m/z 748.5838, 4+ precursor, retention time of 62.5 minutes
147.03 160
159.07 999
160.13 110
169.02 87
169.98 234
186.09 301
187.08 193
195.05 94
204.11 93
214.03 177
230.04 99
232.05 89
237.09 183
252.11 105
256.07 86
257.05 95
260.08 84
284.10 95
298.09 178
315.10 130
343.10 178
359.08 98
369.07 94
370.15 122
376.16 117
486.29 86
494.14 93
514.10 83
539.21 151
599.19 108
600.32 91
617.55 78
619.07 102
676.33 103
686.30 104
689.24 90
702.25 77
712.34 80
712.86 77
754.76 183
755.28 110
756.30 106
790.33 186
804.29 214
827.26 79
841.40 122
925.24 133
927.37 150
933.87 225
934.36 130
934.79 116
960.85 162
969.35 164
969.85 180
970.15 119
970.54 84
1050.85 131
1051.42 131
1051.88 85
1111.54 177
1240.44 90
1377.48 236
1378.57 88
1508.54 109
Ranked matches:
1. SSWQEGDTYAC[+57.0215]VVMHEALHNHYTQK, 99%
Mods: carbamidomethylation on C11
Formula: C129H187N37O42S2
Calculated mass: 2990.3076 Da
Mass error: -0.5 ppm
Share of listed intensity explained: 44%
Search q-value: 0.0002
Observed mass: 2990.306 Da
Residues whose order the peaks leave open: S1-T8, C11-V12, A17-L18, T23-Q24
Annotation:
y1	147.03
y3	376.16
y4	539.21
y5	676.33
y6	790.33
y7	927.37
y9	1111.54
y10	1240.44
y11	1377.48
y11(2+)	689.24
y12	1508.54
y12(2+)	754.76
y13(2+)	804.29
y15(2+)	933.87
y16(2+)	969.85
y17(2+)	1050.85
y2-18	257.05
y3-17	359.08
b3-18	343.10
imm(W)	159.07
y11 isotope	1378.57

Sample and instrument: Proteins were subjected to digestion with trypsin. Ions fragmented via HCD. Low-resolution MS/MS; allow 0.5 m/z on fragment masses.